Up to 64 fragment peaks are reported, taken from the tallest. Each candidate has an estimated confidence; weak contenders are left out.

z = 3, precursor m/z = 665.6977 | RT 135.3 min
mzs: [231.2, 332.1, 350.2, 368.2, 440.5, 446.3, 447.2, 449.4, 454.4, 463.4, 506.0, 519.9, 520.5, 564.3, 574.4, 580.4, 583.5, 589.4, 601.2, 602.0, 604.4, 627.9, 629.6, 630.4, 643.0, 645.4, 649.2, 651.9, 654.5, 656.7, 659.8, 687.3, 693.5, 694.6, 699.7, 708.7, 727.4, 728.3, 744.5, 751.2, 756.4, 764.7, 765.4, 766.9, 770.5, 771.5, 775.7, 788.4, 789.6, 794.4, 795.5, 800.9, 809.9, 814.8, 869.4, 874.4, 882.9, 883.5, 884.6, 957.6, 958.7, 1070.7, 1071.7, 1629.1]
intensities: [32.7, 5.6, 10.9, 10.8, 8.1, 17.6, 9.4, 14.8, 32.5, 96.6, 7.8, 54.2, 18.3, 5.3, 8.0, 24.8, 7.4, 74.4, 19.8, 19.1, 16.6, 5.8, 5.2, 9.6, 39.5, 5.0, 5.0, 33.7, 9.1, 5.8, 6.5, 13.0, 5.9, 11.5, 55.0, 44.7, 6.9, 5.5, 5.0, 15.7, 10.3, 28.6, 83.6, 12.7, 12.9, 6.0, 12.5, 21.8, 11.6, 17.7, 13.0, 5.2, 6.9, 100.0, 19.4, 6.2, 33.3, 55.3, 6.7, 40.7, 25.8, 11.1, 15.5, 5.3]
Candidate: [TMT6plex]-TDQLTHLYTLIVHPD (99%)
PTMs: a TMT 6/10/11-plex tag on the N-terminus | Formula: C88[13C]4H144N21[15N]O27 | Bonds covered: 12 of 14 | Protein: Calnexin 1 (PAPYR_8154, A0ABQ8UFE8) | Position in protein: 204-218 | Taxon: Paratrimastix pyriformis | Observed mass: 1994.071 Da | Order not fixed by the main ion series: T1-D2, P14-D15
Peaks accounted for:
231.2	y2
350.2	y3-H2O
368.2	y3
446.3	b2
463.4	b6++
519.9	b7++
574.4	b3
580.4	y5
589.4	b13+++
601.2	b8++
604.4	y10++
643.0	b9-H2O++
651.9	b9++
659.8	parent-H2O+++
687.3	b4
693.5	y6
699.7	b10-H2O++
708.7	b10++
765.4	b11++
766.9	y13-NH3++ or y13-H2O++
770.5	b5-H2O
775.7	y13++
788.4	b5
789.6	b5 iso1
794.4	y7
814.8	b12++
882.9	b13++
957.6	y8
958.7	y8 iso1
1070.7	y9

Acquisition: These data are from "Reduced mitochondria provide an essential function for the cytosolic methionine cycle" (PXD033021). Material from Paratrimastix pyriformis was analysed. The sample: material: cells; tmt channels: differential centrifugation subcellular fractions (LOPIT). The digest was prepared with trypsin. Peptides were fragmented with CID and the spectra were recorded on Orbitrap Fusion. Expect fragment mass errors of up to 0.5 m/z.